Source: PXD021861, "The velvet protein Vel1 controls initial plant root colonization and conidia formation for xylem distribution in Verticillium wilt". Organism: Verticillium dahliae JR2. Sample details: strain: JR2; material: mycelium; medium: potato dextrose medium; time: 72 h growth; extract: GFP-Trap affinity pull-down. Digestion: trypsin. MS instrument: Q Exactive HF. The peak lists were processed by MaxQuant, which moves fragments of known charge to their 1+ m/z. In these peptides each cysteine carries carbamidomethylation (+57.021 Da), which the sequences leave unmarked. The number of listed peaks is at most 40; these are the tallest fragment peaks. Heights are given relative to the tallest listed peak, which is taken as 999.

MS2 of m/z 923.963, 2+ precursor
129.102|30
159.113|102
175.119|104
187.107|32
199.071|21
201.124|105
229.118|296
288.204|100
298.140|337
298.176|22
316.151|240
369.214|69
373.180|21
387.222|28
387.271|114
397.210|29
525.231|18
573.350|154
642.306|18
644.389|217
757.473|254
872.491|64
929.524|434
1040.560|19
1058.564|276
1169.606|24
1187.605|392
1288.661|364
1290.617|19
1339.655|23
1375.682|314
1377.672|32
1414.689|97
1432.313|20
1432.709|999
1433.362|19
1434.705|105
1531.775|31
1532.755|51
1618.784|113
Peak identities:
159.113 → internal-SV-CO
175.119 → y1
187.107 → internal-SV
201.124 → a2
229.118 → b2
288.204 → y2
298.140 → b3-H2O
316.151 → b3
387.271 → y3
397.210 → b4-H2O
573.350 → y4
642.306 → b7-H2O
644.389 → y5
757.473 → y6
929.524 → y8
1040.560 → y9-H2O
1058.564 → y9
1169.606 → y10-H2O
1187.605 → y10
1288.661 → y11
1375.682 → y12
1414.689 → y13-H2O
1432.709 → y13
1531.775 → y14
Match: VESVGSTEEGDIAWVLR - 0.99
PTMs: none
Molecular formula: C80H127N21O29
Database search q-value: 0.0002
Precursor neutral mass: 1845.911 Da